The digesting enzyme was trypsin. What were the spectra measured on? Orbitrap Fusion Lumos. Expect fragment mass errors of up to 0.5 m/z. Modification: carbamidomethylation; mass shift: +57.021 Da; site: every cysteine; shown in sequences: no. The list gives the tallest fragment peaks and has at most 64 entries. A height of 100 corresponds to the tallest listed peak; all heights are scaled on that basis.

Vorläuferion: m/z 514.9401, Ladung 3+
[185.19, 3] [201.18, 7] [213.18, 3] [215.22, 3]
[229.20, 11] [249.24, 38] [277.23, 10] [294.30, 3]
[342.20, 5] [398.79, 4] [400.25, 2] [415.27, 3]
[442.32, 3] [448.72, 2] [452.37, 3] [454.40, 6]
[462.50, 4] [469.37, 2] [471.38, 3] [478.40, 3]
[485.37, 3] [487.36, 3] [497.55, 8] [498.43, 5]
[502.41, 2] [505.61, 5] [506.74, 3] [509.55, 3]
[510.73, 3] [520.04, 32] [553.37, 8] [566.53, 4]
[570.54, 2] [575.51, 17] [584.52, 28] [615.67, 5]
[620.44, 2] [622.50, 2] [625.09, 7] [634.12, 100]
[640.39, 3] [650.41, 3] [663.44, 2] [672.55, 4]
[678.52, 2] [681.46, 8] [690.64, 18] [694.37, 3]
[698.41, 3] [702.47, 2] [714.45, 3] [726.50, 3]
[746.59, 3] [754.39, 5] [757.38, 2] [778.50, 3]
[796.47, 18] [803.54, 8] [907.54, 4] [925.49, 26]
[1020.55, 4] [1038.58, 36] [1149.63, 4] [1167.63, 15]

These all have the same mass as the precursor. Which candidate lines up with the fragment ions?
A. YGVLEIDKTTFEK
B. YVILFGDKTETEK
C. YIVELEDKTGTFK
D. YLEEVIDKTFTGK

YIVELEDKTGTFK, candidate C.

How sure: secure, 99%
Peaks accounted for: 249.24 is a2+; 294.30 is y2+; 398.79 is y7++; 452.37 is y4+; 520.04 is y9++; 553.37 is y5+; 584.52 is y10++; 634.12 is y11++; 663.44 is y6-H2O+; 681.46 is y6+; 690.64 is y12++; 778.50 is y7-H2O+; 796.47 is y7+; 907.54 is y8-H2O+; 925.49 is y8+; 1020.55 is y9-H2O+; 1038.58 is y9+; 1149.63 is y10-H2O+; 1167.63 is y10+